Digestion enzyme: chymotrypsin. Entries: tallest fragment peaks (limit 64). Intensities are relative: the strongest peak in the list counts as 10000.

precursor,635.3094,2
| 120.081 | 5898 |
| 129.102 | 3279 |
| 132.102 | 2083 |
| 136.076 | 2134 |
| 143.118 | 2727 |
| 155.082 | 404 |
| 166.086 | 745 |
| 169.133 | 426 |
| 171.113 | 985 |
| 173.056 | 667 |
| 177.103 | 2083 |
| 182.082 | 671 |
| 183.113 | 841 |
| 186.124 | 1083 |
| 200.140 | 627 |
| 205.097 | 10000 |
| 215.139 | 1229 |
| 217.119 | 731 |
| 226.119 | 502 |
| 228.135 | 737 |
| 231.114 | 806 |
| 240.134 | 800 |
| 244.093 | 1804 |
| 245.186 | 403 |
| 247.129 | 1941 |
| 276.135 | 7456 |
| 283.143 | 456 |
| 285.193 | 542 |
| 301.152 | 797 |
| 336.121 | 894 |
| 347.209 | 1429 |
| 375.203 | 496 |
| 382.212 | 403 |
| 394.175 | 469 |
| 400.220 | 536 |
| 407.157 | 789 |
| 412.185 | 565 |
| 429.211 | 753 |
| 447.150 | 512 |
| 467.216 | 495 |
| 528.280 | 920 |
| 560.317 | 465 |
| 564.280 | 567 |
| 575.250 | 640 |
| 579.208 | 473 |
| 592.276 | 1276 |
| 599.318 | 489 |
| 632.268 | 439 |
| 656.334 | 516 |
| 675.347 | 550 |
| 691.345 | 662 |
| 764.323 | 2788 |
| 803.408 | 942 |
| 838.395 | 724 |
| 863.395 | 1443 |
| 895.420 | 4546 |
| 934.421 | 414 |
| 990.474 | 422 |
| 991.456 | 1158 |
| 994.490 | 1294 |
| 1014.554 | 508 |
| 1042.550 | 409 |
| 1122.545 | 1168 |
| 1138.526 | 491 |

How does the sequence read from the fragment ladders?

The precursor appears at m/z 635.3094 with charge 2+; its neutral mass is 1268.604 Da.

y series | from C-terminus | start H2O + H+ (19.018):
y1 132.102: +113.084 = L/I
y2 247.129: +115.027 = D
y4 467.216: +220.087 = a gap that fits G + Y (order open)
y ion 838.395: +371.179 = an open gap
y ion 895.420: +57.025 = G
y ion 994.490: +99.070 = V
y ion 1122.545: +128.055 = a gap that fits Q, or A + G (order open)
Mass difference, last y ion to MH+: 147.07 = F

From a start of one proton (1.007), the b ions read from the N-terminal end:
b2 205.097: +204.090 = a gap that fits F + G (order open)
b3 276.135: +71.038 = A
b4 375.203: +99.068 = V
b6 560.317: +185.114 = a gap that fits G + K (order open)
b7 675.347: +115.030 = D
b8 803.408: +128.061 = Q
b ion 1138.526: +335.118 = an open gap
From the last b ion up to MH+ less water: 113.07 = L/I

Between the cleavages of b 205.097 and y 1122.545, by the precursor mass: 57.02 = G
Between the cleavages of b 560.317 and y 838.395, by the precursor mass: 128.09 = K

The steps fix FGAVGKDQ{220.087}DL, where a mass stands for residues that they leave open. L is written for L/I.

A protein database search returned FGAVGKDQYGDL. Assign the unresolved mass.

220.087 = YG (calculated 220.085)
Peptide mass: 1268.604 Da (calculated).

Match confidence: firm
Labelled peaks: {"120.081": "immonium F", "132.102": "y1", "136.076": "immonium Y", "143.118": "internal-AV-CO", "171.113": "internal-AV", "173.056": "internal-GD", "177.103": "a2", "186.124": "internal-GK", "205.097": "b2", "228.135": "internal-GAV", "244.093": "internal-DQ", "247.129": "y2", "276.135": "b3", "285.193": "internal-VGK", "301.152": "internal-GKD", "336.121": "internal-YGD", "347.209": "a4", "375.203": "b4", "400.220": "internal-VGKD", "407.157": "internal-DQY", "429.211": "internal-GKDQ", "467.216": "y4", "560.317": "b6", "675.347": "b7", "803.408": "b8", "838.395": "y7", "895.420": "y8", "994.490": "y9", "1122.545": "y11", "1138.526": "b11"}